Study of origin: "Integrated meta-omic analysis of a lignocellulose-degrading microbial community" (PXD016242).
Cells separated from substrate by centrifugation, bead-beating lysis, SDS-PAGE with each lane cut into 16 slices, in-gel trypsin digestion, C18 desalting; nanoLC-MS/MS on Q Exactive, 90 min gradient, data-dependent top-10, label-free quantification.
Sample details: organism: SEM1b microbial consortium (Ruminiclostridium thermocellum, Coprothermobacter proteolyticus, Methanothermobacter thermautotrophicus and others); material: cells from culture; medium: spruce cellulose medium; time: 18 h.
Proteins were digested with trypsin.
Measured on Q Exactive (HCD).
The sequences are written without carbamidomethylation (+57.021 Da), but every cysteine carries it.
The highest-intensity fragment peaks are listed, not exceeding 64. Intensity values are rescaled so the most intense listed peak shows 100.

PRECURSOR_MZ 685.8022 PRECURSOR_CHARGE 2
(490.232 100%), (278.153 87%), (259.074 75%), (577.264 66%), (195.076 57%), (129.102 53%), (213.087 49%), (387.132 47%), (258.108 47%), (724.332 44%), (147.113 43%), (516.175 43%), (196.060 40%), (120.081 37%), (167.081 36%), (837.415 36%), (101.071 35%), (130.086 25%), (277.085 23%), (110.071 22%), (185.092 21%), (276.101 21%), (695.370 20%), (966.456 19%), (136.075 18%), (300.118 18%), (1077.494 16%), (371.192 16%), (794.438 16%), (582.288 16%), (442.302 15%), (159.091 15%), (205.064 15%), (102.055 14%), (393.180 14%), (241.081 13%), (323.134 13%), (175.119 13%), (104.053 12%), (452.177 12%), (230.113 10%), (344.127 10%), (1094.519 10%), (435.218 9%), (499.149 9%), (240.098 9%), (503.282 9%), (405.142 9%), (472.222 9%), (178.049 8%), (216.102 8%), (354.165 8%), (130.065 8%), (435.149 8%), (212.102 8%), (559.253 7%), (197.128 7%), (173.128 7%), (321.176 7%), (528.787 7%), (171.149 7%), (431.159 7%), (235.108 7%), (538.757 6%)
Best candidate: EM[+15.9949]QELFSPDMK (0.99)
PTMs: oxidation on M2
Elemental formula: C58H91N13O21S2
Error: +0.3 ppm
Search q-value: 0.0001
Residues whose order the peaks leave open: E1-M2
Ions assigned: 147.113 -> y1 +K; 278.153 -> y2 +M; 393.180 -> y3 +D; 490.232 -> y4 +P; 577.264 -> y5 +S; 724.332 -> y6 +F; 837.415 -> y7 +L; 966.456 -> y8 +E; 1094.519 -> y9 +Q; 277.085 -> b2 +EM[+15.9949]; 405.142 -> b3 +Q; 129.102 -> y1-H2O; 130.086 -> y1-NH3; 472.222 -> y4-H2O; 559.253 -> y5-H2O; 1077.494 -> y9-NH3; 538.757 -> y9-H2O 2+; 213.087 -> b2-CH4SO; 259.074 -> b2-H2O; 387.132 -> b3-H2O; 516.175 -> b4-H2O; 102.055 -> a1; 167.081 -> int(SP-H2O); 185.092 -> int(SP); 230.113 -> int(QE-CO); 235.108 -> int(FS); 240.098 -> int(QE-H2O); 258.108 -> int(QE); 276.101 -> int(M[+15.9949]Q); 300.118 -> int(SPD); 344.127 -> int(PDM); 371.192 -> int(QEL); 431.159 -> int(SPDM); 101.071 -> imm. Q; 104.053 -> imm. M; 120.081 -> imm. F